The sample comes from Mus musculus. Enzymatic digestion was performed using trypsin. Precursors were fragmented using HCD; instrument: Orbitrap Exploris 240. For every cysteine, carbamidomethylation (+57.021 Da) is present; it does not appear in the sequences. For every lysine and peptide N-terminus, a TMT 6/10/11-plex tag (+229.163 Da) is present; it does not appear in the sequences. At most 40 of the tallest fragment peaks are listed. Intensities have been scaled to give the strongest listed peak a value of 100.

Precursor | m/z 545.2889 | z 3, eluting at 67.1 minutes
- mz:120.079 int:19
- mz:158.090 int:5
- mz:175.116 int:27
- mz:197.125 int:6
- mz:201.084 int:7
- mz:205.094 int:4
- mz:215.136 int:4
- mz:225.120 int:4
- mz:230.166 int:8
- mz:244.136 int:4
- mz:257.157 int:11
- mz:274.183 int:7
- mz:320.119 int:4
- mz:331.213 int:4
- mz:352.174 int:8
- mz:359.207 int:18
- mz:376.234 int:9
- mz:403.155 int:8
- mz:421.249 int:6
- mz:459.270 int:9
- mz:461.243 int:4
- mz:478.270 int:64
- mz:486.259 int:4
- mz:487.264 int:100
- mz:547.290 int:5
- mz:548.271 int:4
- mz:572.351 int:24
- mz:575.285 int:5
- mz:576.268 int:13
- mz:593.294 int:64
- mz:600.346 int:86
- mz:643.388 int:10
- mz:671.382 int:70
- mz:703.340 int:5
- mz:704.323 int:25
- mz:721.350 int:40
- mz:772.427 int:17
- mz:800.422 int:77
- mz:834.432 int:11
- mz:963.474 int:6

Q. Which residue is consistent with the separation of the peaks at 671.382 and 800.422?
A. A residue mass of 129.043, that of glutamate (E), matches the observed gap of 129.040.

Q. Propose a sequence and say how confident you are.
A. EQLAELQN[+0.9840]GFVR
Assignment confidence: 99%

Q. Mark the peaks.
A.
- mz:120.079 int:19 [imm. F]
- mz:158.090 int:5 [y1-NH3]
- mz:175.116 int:27 [y1]
- mz:197.125 int:6 [unknown]
- mz:201.084 int:7 [internal AE]
- mz:205.094 int:4 [internal GF]
- mz:215.136 int:4 [unknown]
- mz:225.120 int:4 [unknown]
- mz:230.166 int:8 [tag ion]
- mz:244.136 int:4 [unknown]
- mz:257.157 int:11 [y2-NH3]
- mz:274.183 int:7 [y2]
- mz:320.119 int:4 [internal N[+0.9840]GF]
- mz:331.213 int:4 [a1]
- mz:352.174 int:8 [unknown]
- mz:359.207 int:18 [b1]
- mz:376.234 int:9 [unknown]
- mz:403.155 int:8 [unknown]
- mz:421.249 int:6 [y3]
- mz:459.270 int:9 [a2]
- mz:461.243 int:4 [y4-NH3]
- mz:478.270 int:64 [y4]
- mz:486.259 int:4 [unknown]
- mz:487.264 int:100 [b2]
- mz:547.290 int:5 [unknown]
- mz:548.271 int:4 [unknown]
- mz:572.351 int:24 [a3]
- mz:575.285 int:5 [unknown]
- mz:576.268 int:13 [y5-NH3]
- mz:593.294 int:64 [y5]
- mz:600.346 int:86 [b3]
- mz:643.388 int:10 [a4]
- mz:671.382 int:70 [b4]
- mz:703.340 int:5 [unknown]
- mz:704.323 int:25 [y6-NH3]
- mz:721.350 int:40 [y6]
- mz:772.427 int:17 [a5]
- mz:800.422 int:77 [b5]
- mz:834.432 int:11 [y7]
- mz:963.474 int:6 [y8]